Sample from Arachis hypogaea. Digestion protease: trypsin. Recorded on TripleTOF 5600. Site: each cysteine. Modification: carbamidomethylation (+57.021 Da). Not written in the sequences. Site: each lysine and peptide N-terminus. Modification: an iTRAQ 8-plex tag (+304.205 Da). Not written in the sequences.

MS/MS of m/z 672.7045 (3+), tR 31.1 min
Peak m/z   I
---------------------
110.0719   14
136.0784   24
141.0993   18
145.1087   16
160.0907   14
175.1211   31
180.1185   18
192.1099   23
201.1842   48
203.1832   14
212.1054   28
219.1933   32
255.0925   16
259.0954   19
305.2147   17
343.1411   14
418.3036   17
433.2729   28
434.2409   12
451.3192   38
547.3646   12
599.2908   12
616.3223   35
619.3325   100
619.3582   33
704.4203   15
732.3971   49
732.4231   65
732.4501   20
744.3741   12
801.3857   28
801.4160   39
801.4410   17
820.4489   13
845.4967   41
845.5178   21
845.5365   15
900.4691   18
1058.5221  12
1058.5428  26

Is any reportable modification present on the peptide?
No, none.

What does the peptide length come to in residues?
Residues: 16.

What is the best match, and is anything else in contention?
QADIIISAVGQPNMVR - secure

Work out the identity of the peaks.
* 175.1211 = y1+
* 305.2147 = intact tag
* 343.1411 = int(PNM)
* 433.2729 = b1+
* 599.2908 = y5-NH3+
* 616.3223 = y5+
* 619.3325 = b3+
* 704.4203 = a4+
* 732.4231 = b4+
* 744.3741 = y6+
* 801.4160 = y7+
* 845.4967 = b5+
* 900.4691 = y8+
* 1058.5428 = y10+

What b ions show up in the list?
b1, b3, b4 and b5.

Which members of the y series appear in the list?
y1, y5, y6, y7, y8 and y10.

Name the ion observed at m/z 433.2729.
m/z 433.2729 = b1+; the first residue (Q), charge 1+.